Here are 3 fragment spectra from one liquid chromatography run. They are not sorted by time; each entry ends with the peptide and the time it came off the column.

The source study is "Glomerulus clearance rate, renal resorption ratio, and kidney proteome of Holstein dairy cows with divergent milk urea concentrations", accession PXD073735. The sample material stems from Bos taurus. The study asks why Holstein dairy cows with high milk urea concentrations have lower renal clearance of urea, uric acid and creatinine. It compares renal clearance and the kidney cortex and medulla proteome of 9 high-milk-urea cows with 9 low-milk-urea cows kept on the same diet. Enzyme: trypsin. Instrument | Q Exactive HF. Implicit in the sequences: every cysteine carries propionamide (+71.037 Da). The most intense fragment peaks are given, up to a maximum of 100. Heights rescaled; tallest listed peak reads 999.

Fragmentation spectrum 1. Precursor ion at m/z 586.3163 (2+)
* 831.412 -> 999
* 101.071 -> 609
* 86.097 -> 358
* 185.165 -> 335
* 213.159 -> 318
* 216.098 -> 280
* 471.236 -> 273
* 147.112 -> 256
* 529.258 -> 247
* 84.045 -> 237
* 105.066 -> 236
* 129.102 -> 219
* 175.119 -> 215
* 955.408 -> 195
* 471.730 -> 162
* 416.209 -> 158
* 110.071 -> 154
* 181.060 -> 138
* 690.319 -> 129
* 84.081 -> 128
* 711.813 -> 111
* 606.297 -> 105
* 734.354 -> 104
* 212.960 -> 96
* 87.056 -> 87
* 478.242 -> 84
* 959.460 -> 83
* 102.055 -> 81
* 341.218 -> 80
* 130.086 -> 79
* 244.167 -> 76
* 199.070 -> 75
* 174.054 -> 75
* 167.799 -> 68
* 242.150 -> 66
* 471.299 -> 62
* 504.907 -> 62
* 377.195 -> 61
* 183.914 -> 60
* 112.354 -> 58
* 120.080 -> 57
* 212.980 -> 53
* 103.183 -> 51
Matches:
  VLQPGAGATMAR	confident
Assigned peaks:
84.045: imm. Q-NH3
86.097: imm. L/I
101.071: imm. Q
175.119: y1
185.165: a2
213.159: b2
242.150: int(LQ)
341.218: b3
377.195: y3
416.209: y9++
471.236: y10-H2O++
471.730: y10-NH3++
478.242: y4
606.297: y6
734.354: y8
831.412: y9
959.460: y10
Retention time: 28.3 min

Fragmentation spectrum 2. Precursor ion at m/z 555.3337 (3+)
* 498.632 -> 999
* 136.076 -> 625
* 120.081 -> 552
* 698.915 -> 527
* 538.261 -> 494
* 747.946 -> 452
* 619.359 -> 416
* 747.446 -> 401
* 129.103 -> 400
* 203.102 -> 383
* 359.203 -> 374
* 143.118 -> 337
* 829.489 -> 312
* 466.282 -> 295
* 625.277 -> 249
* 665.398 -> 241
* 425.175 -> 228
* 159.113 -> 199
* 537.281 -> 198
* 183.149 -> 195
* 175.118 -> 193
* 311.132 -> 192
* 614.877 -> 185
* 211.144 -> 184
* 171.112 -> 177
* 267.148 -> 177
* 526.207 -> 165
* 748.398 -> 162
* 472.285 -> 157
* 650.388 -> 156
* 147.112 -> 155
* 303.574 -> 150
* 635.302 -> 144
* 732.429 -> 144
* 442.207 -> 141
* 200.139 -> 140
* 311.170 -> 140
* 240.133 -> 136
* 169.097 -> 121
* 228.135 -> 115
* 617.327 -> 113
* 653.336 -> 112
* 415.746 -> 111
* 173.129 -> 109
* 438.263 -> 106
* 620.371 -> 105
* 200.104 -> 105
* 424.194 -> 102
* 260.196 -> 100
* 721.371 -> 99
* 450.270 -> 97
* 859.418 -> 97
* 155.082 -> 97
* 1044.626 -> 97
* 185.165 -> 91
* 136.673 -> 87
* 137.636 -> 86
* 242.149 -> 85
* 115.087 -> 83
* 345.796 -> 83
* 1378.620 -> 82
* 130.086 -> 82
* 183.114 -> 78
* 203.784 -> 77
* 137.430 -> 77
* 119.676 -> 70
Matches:
  VAPPAALSKPLFIPSR	confident
Assigned peaks:
120.081: imm. F
143.118: a2
171.112: b2
175.118: y1
228.135: y4-NH3++
240.133: int(PAA)
359.203: y3
450.270: int(PPAAL)
466.282: y13+++
472.285: y4
498.632: y14+++
614.877: y11++
619.359: y5
620.371: b7
650.388: y12++
698.915: y13++
732.429: y6
747.446: y14++
747.946: y14++ iso1
829.489: y7
1044.626: y9
Retention time: 56.8 min

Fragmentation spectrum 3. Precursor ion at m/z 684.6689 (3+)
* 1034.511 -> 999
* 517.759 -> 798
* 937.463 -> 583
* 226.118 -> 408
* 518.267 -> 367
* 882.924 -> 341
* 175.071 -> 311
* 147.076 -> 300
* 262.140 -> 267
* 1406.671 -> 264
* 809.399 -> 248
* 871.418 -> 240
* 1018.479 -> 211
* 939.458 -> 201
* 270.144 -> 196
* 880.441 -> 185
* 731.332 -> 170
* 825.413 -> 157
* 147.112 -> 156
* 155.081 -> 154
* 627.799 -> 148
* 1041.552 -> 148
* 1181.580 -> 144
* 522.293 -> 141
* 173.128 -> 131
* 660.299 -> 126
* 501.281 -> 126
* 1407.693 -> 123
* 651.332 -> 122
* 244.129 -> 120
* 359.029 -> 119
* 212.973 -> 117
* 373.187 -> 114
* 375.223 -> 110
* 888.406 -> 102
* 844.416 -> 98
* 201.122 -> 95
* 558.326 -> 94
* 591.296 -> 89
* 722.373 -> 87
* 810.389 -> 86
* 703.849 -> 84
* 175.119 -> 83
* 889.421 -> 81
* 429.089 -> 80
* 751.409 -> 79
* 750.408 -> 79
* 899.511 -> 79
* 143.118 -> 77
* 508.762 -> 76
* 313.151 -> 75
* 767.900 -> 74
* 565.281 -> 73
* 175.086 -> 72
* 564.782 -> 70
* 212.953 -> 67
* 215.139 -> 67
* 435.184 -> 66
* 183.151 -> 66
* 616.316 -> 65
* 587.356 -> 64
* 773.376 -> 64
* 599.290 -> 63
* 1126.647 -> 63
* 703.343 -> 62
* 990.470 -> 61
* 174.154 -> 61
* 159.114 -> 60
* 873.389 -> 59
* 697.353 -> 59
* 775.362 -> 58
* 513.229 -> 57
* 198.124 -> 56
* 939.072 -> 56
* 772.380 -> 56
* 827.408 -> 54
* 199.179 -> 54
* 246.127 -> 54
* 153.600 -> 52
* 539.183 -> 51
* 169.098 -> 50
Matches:
  SSLDDKPQFPGASAEFIDK	confident
Assigned peaks:
147.076: a2
147.112: y1
155.081: int(PG)
173.128: int(SL-CO)
175.071: b2
198.124: int(PQ-CO)
201.122: int(SL)
226.118: int(PQ)
244.129: y2-H2O
262.140: y2
270.144: b3-H2O
313.151: int(PGAS)
373.187: int(PQF)
375.223: y3
435.184: int(SAEF)
501.281: int(KPQF)
508.762: y10-H2O++
513.229: int(PGASAE)
517.759: y10++
522.293: y4
591.296: y11++
651.332: y5
703.849: y13++
722.373: y6
767.900: y14++
809.399: y7
825.413: y15++
871.418: b8
880.441: y8
882.924: y16++
937.463: y9
939.458: y17++
1018.479: b9
1034.511: y10
1181.580: y11
1406.671: y13
Retention time: 56.5 min